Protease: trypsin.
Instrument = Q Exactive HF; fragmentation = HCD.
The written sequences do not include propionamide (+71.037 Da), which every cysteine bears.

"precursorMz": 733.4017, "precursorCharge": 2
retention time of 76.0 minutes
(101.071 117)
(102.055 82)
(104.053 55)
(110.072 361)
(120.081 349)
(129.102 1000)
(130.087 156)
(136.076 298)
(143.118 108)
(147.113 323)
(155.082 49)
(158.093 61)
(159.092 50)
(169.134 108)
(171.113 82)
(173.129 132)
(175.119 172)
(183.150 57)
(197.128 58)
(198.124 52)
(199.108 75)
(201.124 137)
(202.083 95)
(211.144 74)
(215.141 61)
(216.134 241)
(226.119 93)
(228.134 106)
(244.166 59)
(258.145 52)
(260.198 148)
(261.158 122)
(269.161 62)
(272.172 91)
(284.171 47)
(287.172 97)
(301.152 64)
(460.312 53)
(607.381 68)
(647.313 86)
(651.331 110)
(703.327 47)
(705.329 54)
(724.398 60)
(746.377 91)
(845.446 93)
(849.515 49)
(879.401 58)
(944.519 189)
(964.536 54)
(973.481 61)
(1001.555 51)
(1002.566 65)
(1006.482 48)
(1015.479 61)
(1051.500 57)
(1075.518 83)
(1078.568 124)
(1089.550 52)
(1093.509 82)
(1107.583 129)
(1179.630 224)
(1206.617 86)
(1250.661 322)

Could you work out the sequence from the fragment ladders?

The precursor appears at m/z 733.4017 with charge 2+; its neutral mass is 1464.789 Da.

y-ion series, C-terminus onward, starting at 19.018 (water plus a proton):
y1 147.113: +128.095 = K
y2 260.198: +113.085 = L/I
y4 460.312: +200.114 = possibly L/I + S, or T + V
y5 607.381: +147.069 = F
y7 849.515: +242.134 = possibly E + L/I, or K + N
y8 964.536: +115.021 = D
y9 1078.568: +114.032 = N
y10 1179.630: +101.062 = T
y11 1250.661: +71.031 = A
Between the last y ion and the whole peptide (MH+): 215.14 = possibly K + S

From a start of one proton (1.007), the b ions read from the N-terminal end:
b2 216.134: +215.127 = possibly K + S
b3 287.172: +71.038 = A
b ion 1006.482: +719.310 = a gap, left open
b ion 1093.509: +87.027 = S
Delta mass, final b ion to full peptide (MH+ minus water): 354.28 = a gap, left open

Across the two ladders, b 1093.509 to the complement of y 260.198: 113.10 = L/I

Partial sequence: <gap 215.127>ATND<gap 242.134>FSLLK. Each L may be isoleucine.

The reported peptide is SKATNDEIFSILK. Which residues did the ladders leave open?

- SK: calculated 215.127, observed 215.127
- EI: calculated 242.127, observed 242.134
The peptide's calculated mass is 1464.782 Da.

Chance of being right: 99%
Interpreted peaks: Imm-E = 102.06; Imm-F = 120.08; y1-H2O+ = 129.10; y1-NH3+ = 130.09; y1+ = 147.11; b2-H2O+ = 198.12; b2-NH3+ = 199.11; b2+ = 216.13; y2+ = 260.20; b3-H2O+ = 269.16; b3+ = 287.17; y4+ = 460.31; y5+ = 607.38; b12-H2O++ = 651.33; p-H2O++ = 724.40; y7+ = 849.52; y8+ = 964.54; b9+ = 1006.48; b10-H2O+ = 1075.52; y9+ = 1078.57; b10+ = 1093.51; y10+ = 1179.63; b11+ = 1206.62; y11+ = 1250.66